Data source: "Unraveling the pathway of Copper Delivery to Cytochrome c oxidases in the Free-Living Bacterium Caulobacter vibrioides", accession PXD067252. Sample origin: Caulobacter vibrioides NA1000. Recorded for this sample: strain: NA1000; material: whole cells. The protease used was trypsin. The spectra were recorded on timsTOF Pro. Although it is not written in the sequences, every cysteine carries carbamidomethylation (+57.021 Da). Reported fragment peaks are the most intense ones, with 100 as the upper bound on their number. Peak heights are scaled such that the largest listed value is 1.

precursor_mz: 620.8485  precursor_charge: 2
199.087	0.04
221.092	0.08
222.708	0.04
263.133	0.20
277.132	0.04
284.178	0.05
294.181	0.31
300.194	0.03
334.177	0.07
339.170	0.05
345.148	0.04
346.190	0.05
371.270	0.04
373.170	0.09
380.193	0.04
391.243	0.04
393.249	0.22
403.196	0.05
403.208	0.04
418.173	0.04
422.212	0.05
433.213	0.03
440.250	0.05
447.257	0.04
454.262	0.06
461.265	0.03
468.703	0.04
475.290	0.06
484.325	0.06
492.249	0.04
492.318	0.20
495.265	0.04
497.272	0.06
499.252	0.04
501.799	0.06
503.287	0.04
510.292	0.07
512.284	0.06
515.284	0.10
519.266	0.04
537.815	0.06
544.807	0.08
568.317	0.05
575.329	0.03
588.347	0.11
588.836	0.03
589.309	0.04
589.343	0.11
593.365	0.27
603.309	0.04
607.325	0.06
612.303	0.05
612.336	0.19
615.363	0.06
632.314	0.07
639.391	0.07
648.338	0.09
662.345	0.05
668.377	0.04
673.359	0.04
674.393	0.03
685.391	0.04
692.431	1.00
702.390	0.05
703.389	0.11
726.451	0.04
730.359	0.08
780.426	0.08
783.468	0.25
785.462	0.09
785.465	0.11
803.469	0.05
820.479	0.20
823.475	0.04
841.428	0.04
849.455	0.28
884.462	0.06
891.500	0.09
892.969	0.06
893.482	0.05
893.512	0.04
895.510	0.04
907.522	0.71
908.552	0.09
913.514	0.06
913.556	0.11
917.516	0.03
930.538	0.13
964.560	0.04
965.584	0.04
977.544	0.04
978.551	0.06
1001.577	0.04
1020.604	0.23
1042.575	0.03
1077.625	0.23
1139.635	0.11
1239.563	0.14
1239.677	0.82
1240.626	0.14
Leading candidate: YGLSQVTVVFK (very high)
Mass error: -3.1 ppm
Backbone bonds with an ion: 8 of 10
From protein: Cobalt-zinc-cadmium resistance protein czcA (CCNA_02473, A0A0H3CC70)
Neutral mass: 1239.682 Da
Order not shown by the fragments: S4-Q5, F10-K11
Annotation: 294.18 y(2) | 393.25 y(3) | 492.32 y(4) | 593.37 y(5) | 692.43 y(6) | 907.52 y(8) | 454.26 y(8)++ | 1020.60 y(9) | 1077.63 y(10) | 221.09 b(2) | 334.18 b(3) | 648.34 b(6) | 475.29 y(4)-NH3 | 803.47 y(7)-NH3 | 501.80 y(9)-H2O++ | 403.20 b(4)-H2O | 612.34 prec-NH3++ | 300.19 internal VTV | 447.26 internal TVVF